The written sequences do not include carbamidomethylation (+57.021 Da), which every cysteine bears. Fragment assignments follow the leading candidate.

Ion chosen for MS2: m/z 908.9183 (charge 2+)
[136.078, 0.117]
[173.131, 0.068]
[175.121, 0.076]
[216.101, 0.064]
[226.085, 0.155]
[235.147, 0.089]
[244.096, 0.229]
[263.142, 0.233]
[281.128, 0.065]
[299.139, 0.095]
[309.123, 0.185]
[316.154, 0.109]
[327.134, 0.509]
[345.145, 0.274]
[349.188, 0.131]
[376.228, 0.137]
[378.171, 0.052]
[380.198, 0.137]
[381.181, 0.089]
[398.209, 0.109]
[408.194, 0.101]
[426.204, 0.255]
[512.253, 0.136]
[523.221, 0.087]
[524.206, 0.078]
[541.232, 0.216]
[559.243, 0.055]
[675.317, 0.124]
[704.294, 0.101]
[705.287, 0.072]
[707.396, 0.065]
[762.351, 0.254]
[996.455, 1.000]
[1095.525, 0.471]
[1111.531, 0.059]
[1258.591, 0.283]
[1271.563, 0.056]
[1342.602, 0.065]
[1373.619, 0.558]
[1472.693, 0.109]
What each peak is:
- Y immonium, 136.078
- y1, 175.121
- a2, 216.101
- b2-H2O, 226.085
- internal YV-CO, 235.147
- b2, 244.096
- internal YV, 263.142
- internal TVD, 316.154
- b3-H2O, 327.134
- b3, 345.145
- y3, 349.188
- internal VDY, 378.171
- b4-H2O, 426.204
- y4, 512.253
- b5-H2O, 541.232
- b5, 559.243
- y5, 675.317
- b6-H2O, 704.294
- b6-NH3, 705.287
- y6, 762.351
- y8, 996.455
- y9, 1095.525
- y10, 1258.591
- y11, 1373.619
- y12, 1472.693
Ranking:
#1 ENTVDYVSFSYYSSR, probability 99%
PTMs: none; Formula: C81H113N19O29; Explained intensity: 80%; Backbone bonds with an ion: 11 of 14; Precursor neutral mass: 1815.822 Da; Order not shown by the fragments: E1-N2, S8-F9

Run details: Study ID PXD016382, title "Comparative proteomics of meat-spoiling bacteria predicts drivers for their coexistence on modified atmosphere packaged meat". Experimental condition: material: bacterial cells; medium: meat simulation medium; time: exponential growth phase. Proteins were subjected to digestion with trypsin. Spectra from Q Exactive HF-X, fragmentation method HCD.